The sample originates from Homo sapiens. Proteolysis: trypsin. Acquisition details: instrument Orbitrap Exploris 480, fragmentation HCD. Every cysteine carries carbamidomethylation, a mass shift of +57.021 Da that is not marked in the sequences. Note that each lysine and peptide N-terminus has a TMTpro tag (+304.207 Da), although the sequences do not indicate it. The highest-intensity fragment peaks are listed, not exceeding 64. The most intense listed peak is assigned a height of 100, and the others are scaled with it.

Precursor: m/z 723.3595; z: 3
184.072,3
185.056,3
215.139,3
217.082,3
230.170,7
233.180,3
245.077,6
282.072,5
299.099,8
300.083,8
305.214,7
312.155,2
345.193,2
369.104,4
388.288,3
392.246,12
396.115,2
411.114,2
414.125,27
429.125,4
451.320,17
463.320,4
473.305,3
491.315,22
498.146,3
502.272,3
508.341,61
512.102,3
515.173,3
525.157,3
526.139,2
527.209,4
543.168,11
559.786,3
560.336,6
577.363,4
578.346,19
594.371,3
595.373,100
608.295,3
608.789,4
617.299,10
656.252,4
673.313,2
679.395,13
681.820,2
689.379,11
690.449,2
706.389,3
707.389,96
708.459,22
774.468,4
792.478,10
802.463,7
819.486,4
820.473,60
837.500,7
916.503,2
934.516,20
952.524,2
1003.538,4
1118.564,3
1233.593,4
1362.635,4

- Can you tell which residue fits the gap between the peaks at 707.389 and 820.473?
  Observed 113.084, residue mass 113.084, matched to leucine or isoleucine (L/I).

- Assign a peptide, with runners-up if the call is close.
  SVSEINS[+79.9663]DDELSGK
Reliability: 0.99
Alternative assignments: none found

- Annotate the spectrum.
  y1 at 451.320 | y2 at 508.341 | y3 at 595.373 | y4 at 708.459 | y5 at 837.500 | y6 at 952.524 | b1 at 392.246 | b2 at 491.315 | b3 at 578.346 | b4 at 707.389 | b5 at 820.473 | b6 at 934.516 | y3-H2O at 577.363 | y4-H2O at 690.449 | y5-H2O at 819.486 | b2-H2O at 473.305 | b3-H2O at 560.336 | b4-H2O at 689.379 | b5-H2O at 802.463 | b6-H2O at 916.503 | b7-H3PO4 at 1003.538 | b8-H3PO4 at 1118.564 | b9-H3PO4 at 1233.593 | b10-H3PO4 at 1362.635 | a2 at 463.320 | a4 at 679.395 | a5 at 792.478 | int(SE) at 217.082 | int(DE) at 245.077 | int(NS[+79.9663]DD) at 512.102 | whole tag at 305.214

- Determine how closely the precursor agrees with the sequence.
  m/z calculated: 723.3587. Resulting error: +1.1 ppm.